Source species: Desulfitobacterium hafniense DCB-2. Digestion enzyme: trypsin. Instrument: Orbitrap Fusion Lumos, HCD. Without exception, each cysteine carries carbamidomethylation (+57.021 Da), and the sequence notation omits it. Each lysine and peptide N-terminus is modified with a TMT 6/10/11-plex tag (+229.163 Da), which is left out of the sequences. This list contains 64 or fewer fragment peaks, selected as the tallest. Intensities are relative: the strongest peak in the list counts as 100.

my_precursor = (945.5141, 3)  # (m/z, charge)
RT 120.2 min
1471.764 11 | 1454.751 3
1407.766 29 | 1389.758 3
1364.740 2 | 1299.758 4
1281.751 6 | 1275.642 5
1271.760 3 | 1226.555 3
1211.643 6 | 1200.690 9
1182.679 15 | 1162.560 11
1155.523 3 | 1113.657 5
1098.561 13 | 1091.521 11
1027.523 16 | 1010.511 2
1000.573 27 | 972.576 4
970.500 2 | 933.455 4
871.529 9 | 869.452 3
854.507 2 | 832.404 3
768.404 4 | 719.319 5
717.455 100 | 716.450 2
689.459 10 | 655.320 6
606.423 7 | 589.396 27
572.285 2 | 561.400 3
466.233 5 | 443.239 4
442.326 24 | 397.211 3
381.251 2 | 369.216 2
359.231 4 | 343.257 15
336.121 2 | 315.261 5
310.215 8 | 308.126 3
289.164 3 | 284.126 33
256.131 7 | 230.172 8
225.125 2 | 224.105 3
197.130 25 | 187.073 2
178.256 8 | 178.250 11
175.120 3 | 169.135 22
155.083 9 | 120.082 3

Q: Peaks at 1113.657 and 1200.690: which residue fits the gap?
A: Gap 87.033: serine (S), residue mass 87.032.

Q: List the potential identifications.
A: IVFQPGEISVPVIAGTTIM(+15.99)EAM(+15.99)NR
ID confidence: 0.99

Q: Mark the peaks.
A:
- b4, 717.46
- int PGE, 284.13
- b3, 589.40
- b7, 1000.57
- int VP, 197.13
- b2, 442.33
- int VP-CO, 169.14
- b1, 343.26
- b9-H2O, 1182.68
- y14-CH4SO, 1471.76
- y10-CH4SO, 1091.52
- y11-CH4SO, 1162.56
- a4, 689.46
- b9, 1200.69
- b6, 871.53
- int PG, 155.08
- intact tag, 230.17
- int PVI, 310.22
- b10-H2O, 1281.75
- y12-CH4SO, 1275.64
- a1, 315.26
- y6-CH4SO, 719.32
- b8, 1113.66
- b10, 1299.76
- y4-CH4SO, 443.24
- y8-CH4SO, 933.46
- a7, 972.58
- imm. F, 120.08
- a3, 561.40
- y10, 1155.52
- y7-CH4SO, 832.40
- int PGEI, 397.21
- y11, 1226.56
- y1, 175.12
- a10, 1271.76
- y2, 289.16
- b6-NH3, 854.51
- y5-CH4SO, 572.29
- int GE, 187.07
- int PVIA, 381.25

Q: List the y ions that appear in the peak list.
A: y1, y2, y10 and y11.